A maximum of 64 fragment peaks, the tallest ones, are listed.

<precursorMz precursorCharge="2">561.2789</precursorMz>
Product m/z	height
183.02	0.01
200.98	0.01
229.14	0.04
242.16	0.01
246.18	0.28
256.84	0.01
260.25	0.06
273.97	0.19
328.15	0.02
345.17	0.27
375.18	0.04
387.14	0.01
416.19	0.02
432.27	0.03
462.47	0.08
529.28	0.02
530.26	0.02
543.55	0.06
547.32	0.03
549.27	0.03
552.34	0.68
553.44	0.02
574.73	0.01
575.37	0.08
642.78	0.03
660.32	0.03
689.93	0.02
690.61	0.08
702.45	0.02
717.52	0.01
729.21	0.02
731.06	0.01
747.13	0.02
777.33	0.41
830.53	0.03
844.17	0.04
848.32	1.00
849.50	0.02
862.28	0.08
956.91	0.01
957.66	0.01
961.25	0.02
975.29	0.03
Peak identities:
* 246.18 = a2
* 260.25 = y2
* 273.97 = b2
* 345.17 = b3
* 375.18 = y3
* 432.27 = b4
* 462.47 = y4
* 529.28 = b5-H2O
* 547.32 = b5
* 552.34 = parent-H2O(2+)
* 575.37 = y5
* 660.32 = b6
* 690.61 = y6
* 777.33 = y7
* 830.53 = y8-H2O
* 844.17 = b8-H2O
* 848.32 = y8
* 849.50 = y8+i
* 862.28 = b8
* 975.29 = b9
Shortlist: {"C(+57.02)LASDISDLK": "99%"}
Modified residues: carbamidomethylation on C1
Molecular formula: C46H80N12O18S
Precursor error: -0.2 ppm
Explained intensity: 89%
Cleavages seen: 8 of 9
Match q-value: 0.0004
Precursor neutral mass: 1120.543 Da

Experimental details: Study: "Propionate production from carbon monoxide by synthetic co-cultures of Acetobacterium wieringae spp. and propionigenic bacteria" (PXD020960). Species in the dataset: Acetobacterium wieringae and Anaerotignum neopropionicum DSM 3847. The sample: strain: Acetobacterium wieringae strain JM + Anaerotignum neopropionicum DSM 3847; material: cell pellet; treatment: carbon monoxide with 20 mM acetate; medium: basal medium with 1 mM formate, 0.1 g/L yeast extract, 20 mM acetate, CO/N2/CO2 (50:30:20) headspace; time: day 15; extract: SDS lysate, in-gel trypsin digest; fraction: gel slice 2. Enzymatic digestion was performed using trypsin. Instrument: LTQ Orbitrap, CID. Low-resolution MS/MS; allow 0.5 m/z on fragment masses.